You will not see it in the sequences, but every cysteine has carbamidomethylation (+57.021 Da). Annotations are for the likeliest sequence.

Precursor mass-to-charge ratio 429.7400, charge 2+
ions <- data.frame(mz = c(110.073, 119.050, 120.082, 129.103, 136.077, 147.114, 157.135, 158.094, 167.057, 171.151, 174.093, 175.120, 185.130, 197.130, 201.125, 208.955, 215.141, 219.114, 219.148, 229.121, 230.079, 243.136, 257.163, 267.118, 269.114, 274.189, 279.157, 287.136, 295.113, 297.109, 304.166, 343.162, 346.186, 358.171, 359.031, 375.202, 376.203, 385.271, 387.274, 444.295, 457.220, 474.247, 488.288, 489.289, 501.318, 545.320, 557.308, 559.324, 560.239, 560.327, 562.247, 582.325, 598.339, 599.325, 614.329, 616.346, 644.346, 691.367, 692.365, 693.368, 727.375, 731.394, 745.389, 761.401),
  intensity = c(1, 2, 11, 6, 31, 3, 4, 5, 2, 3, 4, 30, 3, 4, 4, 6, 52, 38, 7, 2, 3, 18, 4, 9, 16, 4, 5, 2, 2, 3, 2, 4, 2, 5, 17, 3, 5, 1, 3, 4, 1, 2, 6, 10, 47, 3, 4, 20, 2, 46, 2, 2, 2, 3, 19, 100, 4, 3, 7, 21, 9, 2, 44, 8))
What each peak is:
158.09  y1-NH3
175.12  y1
215.14  a2
230.08  int(N[Deamidated]GG)
243.14  b2
257.16  y2-NH3
274.19  y2
343.16  int(N[Deamidated]GGL)
387.27  y3
444.30  y4
501.32  y5
599.33  y6-NH3
616.35  y6
727.38  y7-H2O
745.39  y7
Assignment: LEN[Deamidated]GGLVR (near certain)
Theoretical neutral mass: 857.4607 Da | Precursor mass error: +5.5 ppm | Explained intensity: 47% | Protein: ORC ubiquitin ligase 1 (OBI1, Q5W0B1) | Protein positions: 190-197 | Order not shown by the fragments: none

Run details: The sample derives from Homo sapiens. Proteolysis was carried out with trypsin. Precursors were fragmented using HCD.